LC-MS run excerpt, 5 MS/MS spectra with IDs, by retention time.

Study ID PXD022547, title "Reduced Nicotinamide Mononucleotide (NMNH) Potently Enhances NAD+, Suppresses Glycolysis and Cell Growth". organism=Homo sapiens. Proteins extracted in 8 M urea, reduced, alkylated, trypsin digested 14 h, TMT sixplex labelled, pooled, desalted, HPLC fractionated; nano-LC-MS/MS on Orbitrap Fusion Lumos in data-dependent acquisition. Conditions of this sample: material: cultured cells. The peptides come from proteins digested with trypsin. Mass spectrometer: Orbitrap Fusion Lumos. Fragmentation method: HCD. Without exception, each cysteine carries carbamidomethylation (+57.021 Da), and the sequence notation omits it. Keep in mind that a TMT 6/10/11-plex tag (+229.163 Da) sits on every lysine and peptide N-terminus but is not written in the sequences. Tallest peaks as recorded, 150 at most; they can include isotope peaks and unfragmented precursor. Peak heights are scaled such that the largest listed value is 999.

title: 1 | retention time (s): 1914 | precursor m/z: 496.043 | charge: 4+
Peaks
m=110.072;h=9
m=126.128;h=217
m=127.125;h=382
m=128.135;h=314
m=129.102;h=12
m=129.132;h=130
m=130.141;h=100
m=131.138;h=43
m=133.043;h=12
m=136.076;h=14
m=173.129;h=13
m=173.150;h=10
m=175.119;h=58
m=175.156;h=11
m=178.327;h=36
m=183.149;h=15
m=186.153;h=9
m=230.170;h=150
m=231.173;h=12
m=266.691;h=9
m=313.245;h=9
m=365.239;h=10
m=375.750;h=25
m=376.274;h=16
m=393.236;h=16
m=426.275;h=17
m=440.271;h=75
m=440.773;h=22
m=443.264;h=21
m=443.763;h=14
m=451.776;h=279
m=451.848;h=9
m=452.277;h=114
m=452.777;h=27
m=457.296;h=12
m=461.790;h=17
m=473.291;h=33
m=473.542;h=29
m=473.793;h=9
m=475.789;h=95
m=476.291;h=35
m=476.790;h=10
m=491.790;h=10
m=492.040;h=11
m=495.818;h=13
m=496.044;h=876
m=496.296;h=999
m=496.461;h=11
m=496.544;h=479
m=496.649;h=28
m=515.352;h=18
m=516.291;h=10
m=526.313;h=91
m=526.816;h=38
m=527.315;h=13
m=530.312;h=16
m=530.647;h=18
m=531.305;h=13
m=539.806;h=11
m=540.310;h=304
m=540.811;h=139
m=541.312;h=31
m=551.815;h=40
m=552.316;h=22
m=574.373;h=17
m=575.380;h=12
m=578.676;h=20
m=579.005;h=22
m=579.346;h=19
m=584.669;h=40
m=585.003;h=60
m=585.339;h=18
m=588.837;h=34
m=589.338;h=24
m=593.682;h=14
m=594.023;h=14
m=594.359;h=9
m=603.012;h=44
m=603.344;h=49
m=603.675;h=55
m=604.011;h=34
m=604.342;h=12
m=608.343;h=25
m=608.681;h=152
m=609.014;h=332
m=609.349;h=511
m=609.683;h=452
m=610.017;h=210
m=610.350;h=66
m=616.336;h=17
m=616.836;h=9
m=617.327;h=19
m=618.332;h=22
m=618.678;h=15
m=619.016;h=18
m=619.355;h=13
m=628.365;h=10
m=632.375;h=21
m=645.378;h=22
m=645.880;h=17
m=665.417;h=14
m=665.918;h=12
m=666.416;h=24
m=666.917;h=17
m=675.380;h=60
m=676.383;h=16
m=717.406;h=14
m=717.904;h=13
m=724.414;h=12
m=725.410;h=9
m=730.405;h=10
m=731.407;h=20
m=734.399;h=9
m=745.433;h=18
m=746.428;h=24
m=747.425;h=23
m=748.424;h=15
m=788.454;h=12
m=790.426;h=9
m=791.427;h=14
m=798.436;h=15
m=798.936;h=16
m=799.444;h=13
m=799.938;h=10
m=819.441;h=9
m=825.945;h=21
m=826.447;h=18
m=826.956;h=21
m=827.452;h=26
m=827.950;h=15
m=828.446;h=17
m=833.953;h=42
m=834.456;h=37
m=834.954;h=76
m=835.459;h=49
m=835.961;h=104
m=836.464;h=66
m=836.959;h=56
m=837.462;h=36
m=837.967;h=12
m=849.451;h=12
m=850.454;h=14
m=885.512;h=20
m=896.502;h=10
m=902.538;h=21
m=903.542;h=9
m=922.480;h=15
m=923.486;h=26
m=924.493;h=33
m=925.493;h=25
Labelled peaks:
126.128: reporter
127.125: reporter
128.135: reporter
129.132: reporter
130.141: reporter
131.138: reporter
133.043: immonium C(cam)
136.076: immonium Y
175.119: y1
230.170: whole tag
231.173: whole tag isotope
266.691: y2^2+
365.239: a1
375.750: b2^2+
393.236: b1
440.271: b3^2+
440.773: b3^2+ isotope
443.264: y5-17^2+
443.763: y5-17^2+ isotope
451.776: y5^2+
452.277: y5^2+ isotope
452.777: y5^2+ 2nd isotope
475.789: b4^2+
476.291: b4^2+ isotope
476.790: b4^2+ 2nd isotope
491.790: precursor-17^4+
492.040: precursor-17^4+ isotope
496.044: precursor^4+
496.296: precursor^4+ isotope
496.544: precursor^4+ 2nd isotope
515.352: y2-17
516.291: y6^2+
530.312: y9^3+
530.647: y9^3+ isotope
531.305: b5-18^2+
540.310: b5^2+
540.811: b5^2+ isotope
541.312: b5^2+ 2nd isotope
551.815: y7^2+
552.316: y7^2+ isotope
588.837: b6^2+
589.338: b6^2+ isotope
603.012: b9^3+
603.344: b9^3+ isotope
603.675: b9^3+ 2nd isotope
604.011: b9^3+ 3rd isotope
616.336: y8^2+
616.836: y8^2+ isotope
645.378: b7^2+
645.880: b7^2+ isotope
675.380: y3-17
676.383: y3-17 isotope
885.512: y5-17
902.538: y5
903.542: y5 isotope
Sequence: YKEAEPLCKR, probability 99%

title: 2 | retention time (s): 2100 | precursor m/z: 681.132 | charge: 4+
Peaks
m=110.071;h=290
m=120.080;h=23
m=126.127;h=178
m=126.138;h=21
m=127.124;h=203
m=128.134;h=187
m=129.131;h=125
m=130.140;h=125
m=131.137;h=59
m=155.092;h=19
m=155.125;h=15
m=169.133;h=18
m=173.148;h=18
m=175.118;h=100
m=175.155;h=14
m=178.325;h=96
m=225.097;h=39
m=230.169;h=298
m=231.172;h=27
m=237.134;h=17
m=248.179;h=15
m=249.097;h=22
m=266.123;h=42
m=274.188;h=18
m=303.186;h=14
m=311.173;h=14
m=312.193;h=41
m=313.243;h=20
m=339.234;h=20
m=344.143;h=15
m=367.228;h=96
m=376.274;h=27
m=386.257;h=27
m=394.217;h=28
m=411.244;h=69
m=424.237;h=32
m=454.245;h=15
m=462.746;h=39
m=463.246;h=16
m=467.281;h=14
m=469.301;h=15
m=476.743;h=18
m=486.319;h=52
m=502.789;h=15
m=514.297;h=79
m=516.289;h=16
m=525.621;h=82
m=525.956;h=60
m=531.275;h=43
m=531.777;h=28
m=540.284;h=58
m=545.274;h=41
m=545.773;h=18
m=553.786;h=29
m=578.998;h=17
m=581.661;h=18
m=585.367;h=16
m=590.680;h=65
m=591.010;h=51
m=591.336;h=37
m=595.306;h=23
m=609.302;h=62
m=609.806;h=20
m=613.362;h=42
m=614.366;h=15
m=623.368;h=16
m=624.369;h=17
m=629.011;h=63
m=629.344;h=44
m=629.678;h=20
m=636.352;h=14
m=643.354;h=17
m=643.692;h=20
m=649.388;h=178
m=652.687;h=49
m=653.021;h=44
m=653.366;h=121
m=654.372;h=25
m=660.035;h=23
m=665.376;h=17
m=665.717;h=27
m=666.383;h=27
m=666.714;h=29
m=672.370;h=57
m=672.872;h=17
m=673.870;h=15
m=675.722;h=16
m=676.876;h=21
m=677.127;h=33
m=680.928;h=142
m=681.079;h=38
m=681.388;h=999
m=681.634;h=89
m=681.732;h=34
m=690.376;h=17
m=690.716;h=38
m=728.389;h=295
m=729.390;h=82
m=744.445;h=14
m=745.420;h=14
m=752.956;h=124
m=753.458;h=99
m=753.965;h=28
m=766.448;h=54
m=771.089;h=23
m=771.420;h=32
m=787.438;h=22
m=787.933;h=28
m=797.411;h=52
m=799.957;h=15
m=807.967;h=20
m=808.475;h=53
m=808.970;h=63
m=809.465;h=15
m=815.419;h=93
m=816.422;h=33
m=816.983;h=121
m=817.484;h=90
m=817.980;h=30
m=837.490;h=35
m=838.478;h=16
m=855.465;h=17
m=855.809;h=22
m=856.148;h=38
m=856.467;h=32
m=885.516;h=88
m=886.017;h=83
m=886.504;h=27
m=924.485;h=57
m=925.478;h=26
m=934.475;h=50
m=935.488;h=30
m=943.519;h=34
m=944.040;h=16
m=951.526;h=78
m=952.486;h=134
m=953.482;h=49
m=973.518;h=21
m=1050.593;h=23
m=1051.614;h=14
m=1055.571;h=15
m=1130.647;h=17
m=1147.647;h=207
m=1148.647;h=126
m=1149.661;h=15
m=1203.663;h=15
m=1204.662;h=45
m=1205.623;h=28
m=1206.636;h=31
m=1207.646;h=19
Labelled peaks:
110.071: immonium H
120.080: immonium F
126.127: reporter
127.124: reporter
128.134: reporter
129.131: reporter
130.140: reporter
131.137: reporter
175.118: y1
225.097: int SH
230.169: whole tag
231.172: whole tag isotope
237.134: int HV
266.123: int HQ
274.188: y2
339.234: a1
367.228: b1
394.217: y3-17
411.244: y3
476.743: b6^2+
486.319: int QK
514.297: b2
525.621: b9^3+
525.956: b9^3+ isotope
540.284: y4
545.274: b7^2+
545.773: b7^2+ isotope
585.367: a3
590.680: y13^3+
591.010: y13^3+ isotope
609.302: b8^2+
609.806: b8^2+ isotope
613.362: b3
614.366: b3 isotope
629.011: b12^3+
629.344: b12^3+ isotope
629.678: b12^3+ 2nd isotope
652.687: b13^3+
653.021: b13^3+ isotope
653.366: y5
654.372: y5 isotope
665.376: y15^3+
665.717: y15^3+ isotope
676.876: precursor-17^4+
677.127: precursor-17^4+ isotope
690.376: b14^3+
690.716: b14^3+ isotope
728.389: b4
729.390: b4 isotope
744.445: y11-17^2+
752.956: y11^2+
753.458: y11^2+ isotope
753.965: y11^2+ 2nd isotope
766.448: y6
771.089: b16^3+
771.420: b16^3+ isotope
787.933: b9^2+
797.411: b5-18
807.967: y12-18^2+
808.475: y12-17^2+
808.970: y12-17^2+ isotope
809.465: y12-17^2+ 2nd isotope
815.419: b5
816.422: b5 isotope
816.983: y12^2+
817.484: y12^2+ isotope
817.980: y12^2+ 2nd isotope
837.490: y7
885.516: y13^2+
886.017: y13^2+ isotope
924.485: a6
934.475: b6-18
951.526: y8
952.486: b6
953.482: b6 isotope
1050.593: y9
1147.647: y10
1148.647: y10 isotope
Sequence: HFVDSHHQKPVNAIIEHVR, probability 99%

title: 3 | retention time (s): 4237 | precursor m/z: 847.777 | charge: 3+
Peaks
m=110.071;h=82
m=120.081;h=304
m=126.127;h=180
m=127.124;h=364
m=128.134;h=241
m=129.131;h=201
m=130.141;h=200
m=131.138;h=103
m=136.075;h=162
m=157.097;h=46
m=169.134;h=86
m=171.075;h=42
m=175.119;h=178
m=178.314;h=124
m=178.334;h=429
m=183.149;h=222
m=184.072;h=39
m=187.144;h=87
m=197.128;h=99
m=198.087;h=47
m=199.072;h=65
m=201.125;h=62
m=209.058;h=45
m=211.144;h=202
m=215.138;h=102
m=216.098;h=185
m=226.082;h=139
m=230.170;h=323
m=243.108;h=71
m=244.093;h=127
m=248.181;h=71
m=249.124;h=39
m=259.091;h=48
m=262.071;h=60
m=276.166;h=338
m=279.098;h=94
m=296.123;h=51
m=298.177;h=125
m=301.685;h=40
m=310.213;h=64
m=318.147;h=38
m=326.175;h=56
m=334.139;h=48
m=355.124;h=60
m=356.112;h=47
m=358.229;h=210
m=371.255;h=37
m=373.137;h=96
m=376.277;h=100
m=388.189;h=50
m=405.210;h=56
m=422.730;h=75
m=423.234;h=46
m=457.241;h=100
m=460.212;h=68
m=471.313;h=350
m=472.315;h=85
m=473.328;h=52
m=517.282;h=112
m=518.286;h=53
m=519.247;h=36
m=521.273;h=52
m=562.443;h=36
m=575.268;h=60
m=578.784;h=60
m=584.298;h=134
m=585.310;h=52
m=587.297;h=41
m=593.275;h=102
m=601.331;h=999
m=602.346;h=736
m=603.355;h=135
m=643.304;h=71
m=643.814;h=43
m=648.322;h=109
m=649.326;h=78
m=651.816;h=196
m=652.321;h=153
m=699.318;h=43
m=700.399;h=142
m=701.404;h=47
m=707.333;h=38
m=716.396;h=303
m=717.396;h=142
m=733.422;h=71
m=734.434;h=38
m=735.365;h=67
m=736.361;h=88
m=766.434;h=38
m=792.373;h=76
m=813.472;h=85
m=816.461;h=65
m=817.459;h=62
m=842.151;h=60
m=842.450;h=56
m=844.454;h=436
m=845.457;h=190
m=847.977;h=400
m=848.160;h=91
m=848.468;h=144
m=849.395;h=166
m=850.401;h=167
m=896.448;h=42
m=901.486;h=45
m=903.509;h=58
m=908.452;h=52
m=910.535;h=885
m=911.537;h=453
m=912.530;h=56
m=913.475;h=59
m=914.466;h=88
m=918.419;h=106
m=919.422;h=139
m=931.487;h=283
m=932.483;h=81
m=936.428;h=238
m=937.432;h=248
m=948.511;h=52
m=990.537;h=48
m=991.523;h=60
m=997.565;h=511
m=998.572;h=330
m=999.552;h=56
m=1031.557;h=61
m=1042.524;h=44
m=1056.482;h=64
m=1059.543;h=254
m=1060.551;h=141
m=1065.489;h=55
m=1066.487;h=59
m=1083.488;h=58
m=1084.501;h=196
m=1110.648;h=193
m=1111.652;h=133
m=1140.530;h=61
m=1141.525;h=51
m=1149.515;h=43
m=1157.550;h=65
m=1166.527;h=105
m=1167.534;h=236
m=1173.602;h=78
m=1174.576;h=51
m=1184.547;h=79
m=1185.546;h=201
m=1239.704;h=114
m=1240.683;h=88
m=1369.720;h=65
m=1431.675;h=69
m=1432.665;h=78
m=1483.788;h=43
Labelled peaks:
126.127: reporter
127.124: reporter
128.134: reporter
129.131: reporter
130.141: reporter
131.138: reporter
169.134: int VP-28
175.119: y1
183.149: int PL-28
197.128: int VP
198.087: int QS-18
201.125: int LS
211.144: int PL
216.098: int QS
226.082: int NE-18
230.170: whole tag
243.108: int NQ
244.093: int NE
259.091: int EE
276.166: y2
298.177: int LSP
310.213: int PLV
355.124: int NEE-18
358.229: b1
373.137: int NEE
405.210: y3
471.313: b2
472.315: b2 isotope
584.298: y5-17
601.331: y5
700.399: y6
701.404: y6 isotope
716.396: b4
717.396: b4 isotope
816.461: a5
817.459: a5 isotope
844.454: b5
845.457: b5 isotope
910.535: y8
911.537: y8 isotope
913.475: y16^2+
914.466: b6-17
931.487: b6
932.483: b6 isotope
997.565: y9
998.572: y9 isotope
1031.557: a7
1042.524: b7-17
1059.543: b7
1060.551: b7 isotope
1110.648: y10
1111.652: y10 isotope
1239.704: y11
1431.675: b10
Sequence: QLMNQSQNEELSPLVPVETR, probability 99%

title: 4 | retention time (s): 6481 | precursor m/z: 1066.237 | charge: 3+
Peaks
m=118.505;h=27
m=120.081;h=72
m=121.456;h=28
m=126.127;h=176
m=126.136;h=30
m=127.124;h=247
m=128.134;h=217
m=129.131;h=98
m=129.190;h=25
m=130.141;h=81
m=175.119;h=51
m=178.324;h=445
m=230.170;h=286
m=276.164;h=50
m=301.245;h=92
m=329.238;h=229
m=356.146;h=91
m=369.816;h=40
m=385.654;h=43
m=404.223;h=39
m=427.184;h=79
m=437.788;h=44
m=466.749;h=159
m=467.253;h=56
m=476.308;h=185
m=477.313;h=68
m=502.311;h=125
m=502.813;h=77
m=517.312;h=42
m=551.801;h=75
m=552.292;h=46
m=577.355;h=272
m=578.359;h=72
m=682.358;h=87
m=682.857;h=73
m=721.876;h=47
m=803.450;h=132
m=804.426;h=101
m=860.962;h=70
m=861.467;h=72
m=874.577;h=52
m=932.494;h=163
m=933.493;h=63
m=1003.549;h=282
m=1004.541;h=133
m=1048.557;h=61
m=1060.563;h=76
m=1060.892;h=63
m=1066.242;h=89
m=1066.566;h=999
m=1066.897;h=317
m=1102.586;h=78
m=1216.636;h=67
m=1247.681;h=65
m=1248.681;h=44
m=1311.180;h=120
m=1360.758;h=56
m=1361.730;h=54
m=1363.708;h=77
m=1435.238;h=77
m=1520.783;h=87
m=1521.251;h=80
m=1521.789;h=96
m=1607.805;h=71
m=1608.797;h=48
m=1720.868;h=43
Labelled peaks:
120.081: immonium F
126.127: reporter
126.136: reporter
127.124: reporter
128.134: reporter
129.131: reporter
130.141: reporter
175.119: y1
230.170: whole tag
276.164: y2
301.245: a1
329.238: b1
356.146: int PEE
404.223: y3
427.184: int PEEA
437.788: y5^2+
476.308: b2
477.313: b2 isotope
502.311: y6^2+
502.813: y6^2+ isotope
517.312: y4
577.355: b3
578.359: b3 isotope
803.450: b5
804.426: y11^2+
860.962: y12^2+
861.467: y12^2+ isotope
874.577: y5
932.494: b6
933.493: b6 isotope
1003.549: b7
1060.563: precursor-17^3+
1060.892: precursor-17^3+ isotope
1066.242: precursor^3+
1102.586: b8
1216.636: b9
1247.681: y8
1248.681: y8 isotope
1360.758: y9
1363.708: b10
1520.783: y10
1521.789: y10 isotope
1607.805: y11
1608.797: y11 isotope
Sequence: VFTPEEAVNFILSCLEDEKIQTR, probability 99%

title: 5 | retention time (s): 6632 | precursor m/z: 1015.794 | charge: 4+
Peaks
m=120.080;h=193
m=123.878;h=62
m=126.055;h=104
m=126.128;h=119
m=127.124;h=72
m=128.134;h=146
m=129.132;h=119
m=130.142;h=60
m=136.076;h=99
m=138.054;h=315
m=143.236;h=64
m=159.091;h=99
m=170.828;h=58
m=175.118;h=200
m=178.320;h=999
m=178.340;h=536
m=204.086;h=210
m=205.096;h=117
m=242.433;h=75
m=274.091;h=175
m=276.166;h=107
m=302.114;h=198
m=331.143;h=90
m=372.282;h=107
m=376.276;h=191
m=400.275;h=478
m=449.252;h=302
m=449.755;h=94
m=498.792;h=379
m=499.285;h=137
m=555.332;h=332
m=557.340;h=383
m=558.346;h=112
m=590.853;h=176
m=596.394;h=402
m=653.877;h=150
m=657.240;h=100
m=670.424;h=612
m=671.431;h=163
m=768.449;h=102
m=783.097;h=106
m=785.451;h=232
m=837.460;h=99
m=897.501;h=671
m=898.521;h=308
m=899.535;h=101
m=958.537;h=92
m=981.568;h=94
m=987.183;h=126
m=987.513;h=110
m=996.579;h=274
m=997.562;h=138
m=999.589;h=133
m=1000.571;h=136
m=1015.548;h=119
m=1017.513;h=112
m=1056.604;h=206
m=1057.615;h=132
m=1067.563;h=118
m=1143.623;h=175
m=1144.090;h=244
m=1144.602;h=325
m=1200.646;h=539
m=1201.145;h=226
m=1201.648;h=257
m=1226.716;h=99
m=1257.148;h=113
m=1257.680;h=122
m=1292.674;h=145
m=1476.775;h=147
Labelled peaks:
120.080: immonium F
126.128: reporter
127.124: reporter
128.134: reporter
129.132: reporter
130.142: reporter
136.076: immonium Y
159.091: immonium W
175.118: y1
205.096: int FG
276.166: y2
302.114: int WD
372.282: a2
400.275: b2
557.340: y5
558.346: y5 isotope
596.394: b4
670.424: y6
671.431: y6 isotope
785.451: y7
897.501: b6
898.521: y8
981.568: y9-18
996.579: b7
999.589: y9
1056.604: y10
1057.615: y10 isotope
1143.623: y11
1144.090: b20^2+
1144.602: b20^2+ isotope
1200.646: y12
1201.648: y12 isotope
1476.775: y14
Sequence: AVPVWDVLASGYVSGAAREELLAEFGSGTLDLPALTR, probability 90%